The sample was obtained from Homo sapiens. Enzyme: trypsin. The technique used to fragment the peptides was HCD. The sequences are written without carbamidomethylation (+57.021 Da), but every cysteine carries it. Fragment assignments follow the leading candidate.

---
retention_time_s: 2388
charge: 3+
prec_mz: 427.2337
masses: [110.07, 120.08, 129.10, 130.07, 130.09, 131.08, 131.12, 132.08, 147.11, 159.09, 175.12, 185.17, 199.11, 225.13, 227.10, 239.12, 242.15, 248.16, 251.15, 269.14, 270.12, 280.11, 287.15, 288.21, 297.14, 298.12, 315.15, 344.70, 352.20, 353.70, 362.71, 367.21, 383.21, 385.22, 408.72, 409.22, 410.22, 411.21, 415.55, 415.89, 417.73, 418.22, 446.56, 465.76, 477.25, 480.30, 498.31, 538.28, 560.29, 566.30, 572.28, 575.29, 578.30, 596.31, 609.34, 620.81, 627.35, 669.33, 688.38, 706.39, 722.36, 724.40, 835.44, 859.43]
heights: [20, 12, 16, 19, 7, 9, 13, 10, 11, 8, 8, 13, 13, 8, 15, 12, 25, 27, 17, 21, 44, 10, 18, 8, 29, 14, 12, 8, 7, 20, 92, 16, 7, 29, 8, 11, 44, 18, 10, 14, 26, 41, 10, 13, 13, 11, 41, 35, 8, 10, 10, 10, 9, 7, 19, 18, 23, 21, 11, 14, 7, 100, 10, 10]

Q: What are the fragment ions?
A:
110.07: imm. H
129.10: y1-H2O
130.09: y1-NH3
147.11: y1
159.09: imm. W
199.11: PE-CO internal
227.10: PE internal
239.12: HT internal
242.15: LQ internal
248.16: y2
251.15: LH internal
287.15: a2
297.14: b2-H2O
315.15: b2
352.20: LHT internal
353.70: y6-H2O++
362.71: y6++
367.21: y3-H2O
385.22: y3
410.22: b3-H2O
411.21: b3-NH3
417.73: y7-H2O++
418.22: y7-NH3++
477.25: PELH internal
480.30: y4-H2O
498.31: y4
538.28: b4-H2O
578.30: PELHT internal
609.34: y5-H2O
627.35: y5
706.39: y6-H2O
724.40: y6
835.44: y7-NH3

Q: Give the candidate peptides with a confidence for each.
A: QWLQPELHTK - confident

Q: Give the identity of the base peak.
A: Ion: y6. m/z: 724.40. Corresponds to the last 6 residues (PELHTK), charge 1+.